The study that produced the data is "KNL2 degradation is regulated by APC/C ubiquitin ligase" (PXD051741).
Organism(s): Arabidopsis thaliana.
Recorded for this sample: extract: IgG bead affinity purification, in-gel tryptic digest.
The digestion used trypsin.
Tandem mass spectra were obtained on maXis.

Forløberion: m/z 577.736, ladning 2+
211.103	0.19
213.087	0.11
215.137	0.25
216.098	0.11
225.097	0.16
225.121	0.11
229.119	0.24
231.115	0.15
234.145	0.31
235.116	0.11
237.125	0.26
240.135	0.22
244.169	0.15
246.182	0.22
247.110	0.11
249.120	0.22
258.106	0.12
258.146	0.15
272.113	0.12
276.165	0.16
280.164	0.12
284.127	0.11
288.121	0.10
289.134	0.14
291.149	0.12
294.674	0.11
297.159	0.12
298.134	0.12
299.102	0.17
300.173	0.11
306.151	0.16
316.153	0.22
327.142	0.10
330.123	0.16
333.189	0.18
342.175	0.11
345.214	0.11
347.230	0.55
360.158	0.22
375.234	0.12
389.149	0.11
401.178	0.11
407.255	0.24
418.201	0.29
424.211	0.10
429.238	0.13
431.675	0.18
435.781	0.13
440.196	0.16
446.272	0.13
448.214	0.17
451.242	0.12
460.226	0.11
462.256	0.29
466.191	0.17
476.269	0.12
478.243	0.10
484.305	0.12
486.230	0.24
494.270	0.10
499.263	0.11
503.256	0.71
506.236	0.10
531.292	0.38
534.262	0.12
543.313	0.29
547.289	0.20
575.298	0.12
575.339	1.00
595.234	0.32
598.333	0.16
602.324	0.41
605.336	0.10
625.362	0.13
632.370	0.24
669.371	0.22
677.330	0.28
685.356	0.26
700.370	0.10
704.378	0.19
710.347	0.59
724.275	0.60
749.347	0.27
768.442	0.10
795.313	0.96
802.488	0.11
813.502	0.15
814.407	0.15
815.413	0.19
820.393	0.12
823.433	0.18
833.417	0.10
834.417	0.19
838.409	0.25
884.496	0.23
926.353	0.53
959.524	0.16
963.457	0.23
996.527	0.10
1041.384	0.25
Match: LDMAEEC(+57.02)MR
Probability correct: 0.99
PTMs: carbamidomethylation on C7; Calculated mass: 1153.4566 Da; Share of listed intensity explained: 17%; Neutral mass: 1153.457 Da
Identified fragments:
ion	m/z
b2	229.119
y2-NH3	289.134
b3	360.158
y3	466.191
y4	595.234
y5	724.275
y6	795.313
y7	926.353
y8	1041.384